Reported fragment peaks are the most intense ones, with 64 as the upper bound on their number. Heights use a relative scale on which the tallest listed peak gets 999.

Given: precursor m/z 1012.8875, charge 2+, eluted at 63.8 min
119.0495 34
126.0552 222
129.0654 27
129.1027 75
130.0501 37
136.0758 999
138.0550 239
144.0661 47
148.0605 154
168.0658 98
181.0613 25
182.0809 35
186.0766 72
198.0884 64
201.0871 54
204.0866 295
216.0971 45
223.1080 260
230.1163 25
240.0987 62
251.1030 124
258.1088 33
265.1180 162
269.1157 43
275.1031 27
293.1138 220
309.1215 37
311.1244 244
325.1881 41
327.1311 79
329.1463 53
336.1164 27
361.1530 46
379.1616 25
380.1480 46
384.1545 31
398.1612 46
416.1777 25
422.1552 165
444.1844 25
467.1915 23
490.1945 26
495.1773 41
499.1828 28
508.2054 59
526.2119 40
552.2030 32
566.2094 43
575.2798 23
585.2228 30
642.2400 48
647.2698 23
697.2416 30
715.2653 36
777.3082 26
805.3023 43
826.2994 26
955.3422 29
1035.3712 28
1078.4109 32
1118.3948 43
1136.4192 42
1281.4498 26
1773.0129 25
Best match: YEEYGYDDTYAEQSYE - firm
Chemical formula: C90H113N17O37
Precursor error: +6.0 ppm
Share of listed intensity explained: 65%
Bonds covered: 11 of 15
Neutral mass: 2023.760 Da
Order not shown by the fragments: Y1-E2, Y10-E12
What each peak is: 130.0501: y1-H2O | 136.0758: Y immonium | 148.0605: y1 | 198.0884: QS-H2O internal | 201.0871: AE internal | 216.0971: QS internal | 223.1080: SY-CO internal | 230.1163: EQ-CO internal | 240.0987: EQ-H2O internal | 251.1030: SY internal | 258.1088: EQ internal | 265.1180: a2 | 275.1031: b2-H2O | 293.1138: b2 | 311.1244: y2 | 329.1463: AEQ internal | 361.1530: QSY-H2O internal | 379.1616: QSY internal | 380.1480: y3-H2O | 384.1545: YGY internal | 398.1612: y3 | 416.1777: AEQS internal | 422.1552: b3 | 499.1828: YGYD internal | 508.2054: y4-H2O | 526.2119: y4 | 585.2228: b4 | 642.2400: b5 | 777.3082: a6 | 805.3023: b6 | 1035.3712: b8 | 1118.3948: b9-H2O | 1136.4192: b9 | 1281.4498: b10-H2O

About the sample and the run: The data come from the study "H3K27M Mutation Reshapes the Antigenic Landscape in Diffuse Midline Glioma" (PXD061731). Sampled organism(s): Homo sapiens. Experimental condition: strain: BT245; material: cells; genotype: H3K27M knockout (mutant H3F3A allele disrupted); health: diffuse midline glioma, H3K27-altered; treatment: untreated; medium: tumour stem medium; extract: HLA class I immunoprecipitation (W6/32). Enzyme: none (no digestion step). Mass spectrometer Orbitrap Exploris 480, fragmentation HCD.